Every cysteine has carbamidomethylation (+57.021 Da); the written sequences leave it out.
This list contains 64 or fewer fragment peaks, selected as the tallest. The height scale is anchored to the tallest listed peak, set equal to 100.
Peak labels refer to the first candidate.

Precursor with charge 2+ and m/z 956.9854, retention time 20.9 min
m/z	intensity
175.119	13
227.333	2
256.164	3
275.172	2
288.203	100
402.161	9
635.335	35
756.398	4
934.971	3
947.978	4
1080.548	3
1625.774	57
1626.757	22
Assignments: 175.119 is y1 +R | 288.203 is y2 +I | 756.398 is y8 | 635.335 is y13^2 | 256.164 is b3 +LAA | 1625.774 is b18 | 1080.548 is y11-17 | 947.978 is precursor-18^2
Proposed sequence: LAAAAMDATGRQPAAGGDIR
Confidence: highly likely
Next best: -
Monoisotopic mass: 1911.9585 Da
Precursor error: -1.2 ppm
Matched intensity: 85%
Backbone bonds with an ion: 5 of 19
Taxon: Myxococcus xanthus

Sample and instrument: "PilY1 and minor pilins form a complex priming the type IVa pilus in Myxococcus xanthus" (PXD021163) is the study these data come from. The sample was obtained from Myxococcus xanthus DK 1622. The sample: strain: DK1622 derivative. Enzymatic digestion was performed using trypsin. The mass spectrometer was Q Exactive.